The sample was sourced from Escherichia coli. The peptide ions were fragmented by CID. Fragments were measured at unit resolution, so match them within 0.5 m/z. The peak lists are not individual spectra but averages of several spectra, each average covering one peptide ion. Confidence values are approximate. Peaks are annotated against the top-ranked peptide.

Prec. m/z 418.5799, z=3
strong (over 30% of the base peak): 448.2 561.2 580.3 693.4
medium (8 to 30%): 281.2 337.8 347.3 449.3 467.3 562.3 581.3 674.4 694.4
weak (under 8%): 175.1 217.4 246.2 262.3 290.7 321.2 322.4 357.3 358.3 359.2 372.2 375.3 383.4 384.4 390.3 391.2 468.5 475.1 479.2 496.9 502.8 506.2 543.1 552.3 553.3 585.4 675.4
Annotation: 448.2 = y3 | 561.2 = y4 | 281.2 = y4++ | 674.4 = y5 | 337.8 = y5++ | 467.3 = b6 | 580.3 = b7 | 290.7 = b7++ | 693.4 = b8 | 347.3 = b8++ | 496.9 = b10++ | 321.2 = b4-H2O | 449.3 = y3 M+1 | 562.3 = y4 M+1 | 581.3 = b7 M+1 | 694.4 = b8 M+1
Sequences that fit:
1. APVAGALLIWDK 0.99
PTMs: none; Formula: C60H96N14O15; Cleavages seen: 5 of 11; Residues whose order the peaks leave open: A1-A6, D11-K12